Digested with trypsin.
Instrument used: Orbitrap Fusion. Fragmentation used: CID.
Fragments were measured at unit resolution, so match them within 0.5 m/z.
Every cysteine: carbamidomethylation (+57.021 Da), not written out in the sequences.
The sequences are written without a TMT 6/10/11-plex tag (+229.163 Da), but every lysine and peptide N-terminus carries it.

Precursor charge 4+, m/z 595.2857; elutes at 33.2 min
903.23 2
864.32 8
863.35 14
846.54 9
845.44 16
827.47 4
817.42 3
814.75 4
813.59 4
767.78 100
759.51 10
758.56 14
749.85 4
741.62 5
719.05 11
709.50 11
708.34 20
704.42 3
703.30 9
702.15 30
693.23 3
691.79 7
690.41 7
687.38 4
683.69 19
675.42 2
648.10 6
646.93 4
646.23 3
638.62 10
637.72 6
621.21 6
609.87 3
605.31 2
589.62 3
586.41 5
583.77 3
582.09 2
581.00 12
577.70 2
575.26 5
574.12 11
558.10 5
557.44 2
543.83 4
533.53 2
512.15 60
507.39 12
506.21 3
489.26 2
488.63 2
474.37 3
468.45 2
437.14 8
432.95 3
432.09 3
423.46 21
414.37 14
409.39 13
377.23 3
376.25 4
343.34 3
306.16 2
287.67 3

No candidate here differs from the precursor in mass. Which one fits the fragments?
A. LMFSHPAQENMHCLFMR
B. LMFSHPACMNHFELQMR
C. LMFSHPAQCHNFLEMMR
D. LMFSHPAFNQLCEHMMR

D
Matched b and y ions per candidate: 20 for A, 16 for B, 18 for C and 29 for D.

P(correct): 0.99
Interpreted peaks: 306.16 y2+, 423.46 b5++, 437.14 y3+, 474.37 b2+, 507.39 b7++, 512.15 y12+++, 574.12 y4+, 575.26 y4+ M+1, 581.00 b8++, 609.87 y9++, 683.69 y10++, 702.15 b10++, 703.30 y5+, 704.42 y5+ M+1, 708.34 b4+, 709.50 b4+ M+1, 719.05 y11++, 758.56 b11++ or y12-H2O++, 767.78 y12++, 845.44 b5+, 846.54 b5+ M+1, 863.35 y6+, 864.32 y6+ M+1